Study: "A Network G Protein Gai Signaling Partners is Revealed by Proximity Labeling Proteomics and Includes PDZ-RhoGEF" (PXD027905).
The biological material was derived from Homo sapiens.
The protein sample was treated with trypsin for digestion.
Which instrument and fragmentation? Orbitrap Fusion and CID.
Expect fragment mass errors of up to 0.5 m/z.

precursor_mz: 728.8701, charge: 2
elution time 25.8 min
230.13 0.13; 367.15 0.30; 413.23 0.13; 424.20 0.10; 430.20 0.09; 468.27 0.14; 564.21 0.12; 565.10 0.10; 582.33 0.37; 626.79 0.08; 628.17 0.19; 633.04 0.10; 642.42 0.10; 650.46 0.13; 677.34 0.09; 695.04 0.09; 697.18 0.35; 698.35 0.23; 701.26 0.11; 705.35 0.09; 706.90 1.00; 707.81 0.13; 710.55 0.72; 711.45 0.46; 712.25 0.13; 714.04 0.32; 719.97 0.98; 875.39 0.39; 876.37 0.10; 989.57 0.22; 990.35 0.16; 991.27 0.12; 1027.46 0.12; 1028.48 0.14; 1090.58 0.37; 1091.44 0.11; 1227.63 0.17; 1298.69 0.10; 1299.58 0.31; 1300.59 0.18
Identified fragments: {"430.20": "y4", "875.39": "y9", "989.57": "y10 +N", "1090.58": "y11 +T", "367.15": "b1 +[TMT6plex]-H", "468.27": "b2 +T", "582.33": "b3 +N", "1027.46": "b8", "413.23": "y4-NH3", "564.21": "b3-H2O", "719.97": "precursor-H2O 2+", "876.37": "y9 13C", "1091.44": "y11 13C"}
ID: [TMT6plex]-HTNPSSSSPGTR (very likely)
Calculated monoisotopic mass: 1455.7269 Da | Cleavages seen: 4 of 11 | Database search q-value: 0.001 | Stretches of unproven order: P4-S8, P9-R12